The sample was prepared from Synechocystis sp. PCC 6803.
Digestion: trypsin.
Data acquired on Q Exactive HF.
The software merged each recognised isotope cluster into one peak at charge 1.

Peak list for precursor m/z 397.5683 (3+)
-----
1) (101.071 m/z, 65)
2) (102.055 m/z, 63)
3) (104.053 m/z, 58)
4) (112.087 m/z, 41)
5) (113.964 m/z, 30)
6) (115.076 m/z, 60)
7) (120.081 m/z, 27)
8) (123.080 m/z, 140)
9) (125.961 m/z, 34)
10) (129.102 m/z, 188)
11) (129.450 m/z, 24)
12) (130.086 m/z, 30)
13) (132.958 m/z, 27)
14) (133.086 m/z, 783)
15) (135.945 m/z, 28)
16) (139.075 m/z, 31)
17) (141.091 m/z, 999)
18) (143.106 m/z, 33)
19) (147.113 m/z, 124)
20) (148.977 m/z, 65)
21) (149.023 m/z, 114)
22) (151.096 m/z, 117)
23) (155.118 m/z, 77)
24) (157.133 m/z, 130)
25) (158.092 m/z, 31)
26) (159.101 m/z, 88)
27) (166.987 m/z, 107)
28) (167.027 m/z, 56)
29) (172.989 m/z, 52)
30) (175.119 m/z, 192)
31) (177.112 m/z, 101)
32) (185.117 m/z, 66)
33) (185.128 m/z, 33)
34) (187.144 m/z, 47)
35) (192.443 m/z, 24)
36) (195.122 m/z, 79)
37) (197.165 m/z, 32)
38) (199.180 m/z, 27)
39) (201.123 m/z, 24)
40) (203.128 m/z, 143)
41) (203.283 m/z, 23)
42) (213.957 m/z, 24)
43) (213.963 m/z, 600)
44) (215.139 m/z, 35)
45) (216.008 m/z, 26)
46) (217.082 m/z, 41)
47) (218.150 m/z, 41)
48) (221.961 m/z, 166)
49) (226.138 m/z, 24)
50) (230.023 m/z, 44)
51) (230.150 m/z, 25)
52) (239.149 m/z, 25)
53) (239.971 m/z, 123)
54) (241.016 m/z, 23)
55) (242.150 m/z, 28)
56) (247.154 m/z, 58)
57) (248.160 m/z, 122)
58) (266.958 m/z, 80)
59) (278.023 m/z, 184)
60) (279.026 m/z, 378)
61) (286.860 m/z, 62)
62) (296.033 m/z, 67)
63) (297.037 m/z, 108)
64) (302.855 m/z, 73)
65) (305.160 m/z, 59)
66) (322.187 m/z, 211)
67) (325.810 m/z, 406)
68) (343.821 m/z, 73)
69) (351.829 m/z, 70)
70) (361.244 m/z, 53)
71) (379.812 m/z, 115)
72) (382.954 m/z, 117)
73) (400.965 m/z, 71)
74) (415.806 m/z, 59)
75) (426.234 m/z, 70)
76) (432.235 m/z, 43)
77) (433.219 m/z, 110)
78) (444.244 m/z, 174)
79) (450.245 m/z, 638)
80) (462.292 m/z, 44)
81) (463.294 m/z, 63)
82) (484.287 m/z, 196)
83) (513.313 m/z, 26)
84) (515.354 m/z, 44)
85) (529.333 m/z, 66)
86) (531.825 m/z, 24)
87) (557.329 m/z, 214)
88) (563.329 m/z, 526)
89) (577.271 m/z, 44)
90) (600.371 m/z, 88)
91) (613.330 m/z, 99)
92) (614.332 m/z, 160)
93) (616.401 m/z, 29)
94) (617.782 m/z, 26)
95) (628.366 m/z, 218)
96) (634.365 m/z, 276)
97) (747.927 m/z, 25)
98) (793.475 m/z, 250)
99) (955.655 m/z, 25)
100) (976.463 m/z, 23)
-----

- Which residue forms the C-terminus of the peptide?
  The residue is arginine (R).

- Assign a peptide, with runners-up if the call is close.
  #1 KVSEIAIQFR (confidence 99%)

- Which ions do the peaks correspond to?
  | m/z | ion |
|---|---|
| 101.071 | imm. Q |
| 102.055 | imm. E |
| 112.087 | imm. R-NH3 |
| 120.081 | imm. F |
| 158.092 | y1-NH3 |
| 175.119 | y1 |
| 305.160 | y2-NH3 |
| 322.187 | y2 |
| 426.234 | b4-H2O |
| 432.235 | y3-H2O |
| 433.219 | y3-NH3 |
| 444.244 | b4 |
| 450.245 | y3 |
| 529.333 | a5 |
| 557.329 | b5 |
| 563.329 | y4 |
| 600.371 | a6 |
| 628.366 | b6 |
| 634.365 | y5 |

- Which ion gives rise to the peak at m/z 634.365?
  m/z 634.365: y5, the last 5 residues (AIQFR), charge 1+.

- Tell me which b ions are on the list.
  b4, b5 and b6.

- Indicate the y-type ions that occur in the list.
  y1, y2, y3, y4 and y5.

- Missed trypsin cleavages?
  Cleavage was missed after K1, for a total of 1.